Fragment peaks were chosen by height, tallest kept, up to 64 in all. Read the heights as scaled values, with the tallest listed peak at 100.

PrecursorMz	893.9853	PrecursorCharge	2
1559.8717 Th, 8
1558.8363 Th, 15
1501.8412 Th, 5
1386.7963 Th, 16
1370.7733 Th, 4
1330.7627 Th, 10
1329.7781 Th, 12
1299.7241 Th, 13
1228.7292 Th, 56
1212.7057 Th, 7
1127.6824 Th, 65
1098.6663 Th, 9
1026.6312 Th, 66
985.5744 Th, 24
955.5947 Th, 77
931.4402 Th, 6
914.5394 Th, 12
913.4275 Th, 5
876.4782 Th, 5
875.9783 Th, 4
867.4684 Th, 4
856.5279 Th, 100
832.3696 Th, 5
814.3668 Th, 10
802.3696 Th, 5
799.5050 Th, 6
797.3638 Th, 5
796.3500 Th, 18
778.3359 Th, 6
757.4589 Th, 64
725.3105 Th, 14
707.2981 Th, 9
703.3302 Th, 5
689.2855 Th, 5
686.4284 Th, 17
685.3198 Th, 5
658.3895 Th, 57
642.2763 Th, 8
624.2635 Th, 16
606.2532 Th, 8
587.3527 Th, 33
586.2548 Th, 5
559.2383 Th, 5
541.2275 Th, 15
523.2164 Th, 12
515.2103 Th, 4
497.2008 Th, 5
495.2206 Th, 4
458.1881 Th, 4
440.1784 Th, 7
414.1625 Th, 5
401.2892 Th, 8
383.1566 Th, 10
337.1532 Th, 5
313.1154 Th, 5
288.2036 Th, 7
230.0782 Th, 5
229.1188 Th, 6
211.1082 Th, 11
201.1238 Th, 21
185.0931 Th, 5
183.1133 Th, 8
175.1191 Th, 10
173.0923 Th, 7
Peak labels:
175.1191 y1+
288.2036 y2+
401.2892 y3+
587.3527 y5+
658.3895 y6+
757.4589 y7+
856.5279 y8+
955.5947 y9+
1026.6312 y10+
1127.6824 y11+
1228.7292 y12+
1329.7781 y13+
1386.7963 y14+
1558.8363 y16+
229.1188 b2+
458.1881 b5+
559.2383 b6+
832.3696 b9+
931.4402 b10+
211.1082 b2-H2O+
383.1566 b4-H2O+
440.1784 b5-H2O+
541.2275 b6-H2O+
642.2763 b7-H2O+
814.3668 b9-H2O+
913.4275 b10-H2O+
201.1238 a2+
230.0782 internal GDG
Candidate sequences:
* EVGDGTTTAVVVAGELLR	0.99
Modifications: none; Elemental formula: C76H131N21O28; Share of listed intensity explained: 71%; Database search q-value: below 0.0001; Precursor neutral mass: 1785.956 Da; Order taken from the database: E1-V2, G3-D4, G14-E15
Likely co-fragmented peptide: TAEDASNLADIGLEVIR, charge 2, m/z 893.97; its peaks: b2+ 173.0923, y7+ 799.5050, y9+ 985.5744, y11+ 1212.7057, y12+ 1299.7241, y13+ 1370.7733

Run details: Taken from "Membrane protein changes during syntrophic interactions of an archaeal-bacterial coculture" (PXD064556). Organisms in this study: Nitratidesulfovibrio vulgaris str. Hildenborough and Methanococcus maripaludis S2. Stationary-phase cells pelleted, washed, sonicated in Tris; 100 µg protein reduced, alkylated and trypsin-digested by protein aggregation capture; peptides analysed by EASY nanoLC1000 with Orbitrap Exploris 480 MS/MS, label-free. Recorded for this sample: treatment: monoculture; material: whole cells; medium: CCMA medium, anaerobic, 37 °C; time: stationary phase. Proteins were proteolysed with trypsin. Measured on Orbitrap Exploris 480 (HCD).